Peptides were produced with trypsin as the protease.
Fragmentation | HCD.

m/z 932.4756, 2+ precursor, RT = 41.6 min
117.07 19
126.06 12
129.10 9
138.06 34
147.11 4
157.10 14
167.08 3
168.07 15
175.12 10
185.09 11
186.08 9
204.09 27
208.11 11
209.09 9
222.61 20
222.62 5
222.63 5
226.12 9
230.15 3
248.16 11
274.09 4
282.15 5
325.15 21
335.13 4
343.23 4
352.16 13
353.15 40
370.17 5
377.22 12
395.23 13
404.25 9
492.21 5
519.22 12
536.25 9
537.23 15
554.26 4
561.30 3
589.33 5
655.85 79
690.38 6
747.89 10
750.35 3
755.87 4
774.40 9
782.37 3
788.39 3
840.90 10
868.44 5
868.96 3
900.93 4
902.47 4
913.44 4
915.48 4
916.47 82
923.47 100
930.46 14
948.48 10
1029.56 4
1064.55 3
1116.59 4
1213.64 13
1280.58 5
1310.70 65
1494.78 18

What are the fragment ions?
{"y1 +K": 147.11, "y2 +T": 248.16, "y4 +GV": 404.25, "y6 +GQ": 589.33, "y7 +T": 690.38, "y9 +PE": 916.47, "y10 +I": 1029.56, "y11 +S": 1116.59, "y12 +P": 1213.64, "y13 +P": 1310.70, "y13++": 655.85, "y15 +PS": 1494.78, "y15++": 747.89, "y18++ +PGS": 868.44, "b2 +QP": 226.12, "b4 +GS": 370.17, "b6 +PS": 554.26, "b10": 948.48, "y1-H2O": 129.10, "y2-H2O": 230.15, "b2-H2O": 208.11, "b2-NH3": 209.09, "b4-H2O": 352.16, "b4-NH3": 353.15, "b6-H2O": 536.25, "b6-NH3": 537.23, "b10-H2O": 930.46, "precursor-H2O++": 923.47, "int. GV": 157.10, "int. SP-H2O": 167.08, "int. SP": 185.09, "int. PSP": 282.15, "int. PPSI": 395.23}

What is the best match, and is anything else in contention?
QPGSPSPPSIPETGQGVTK
Confidence: high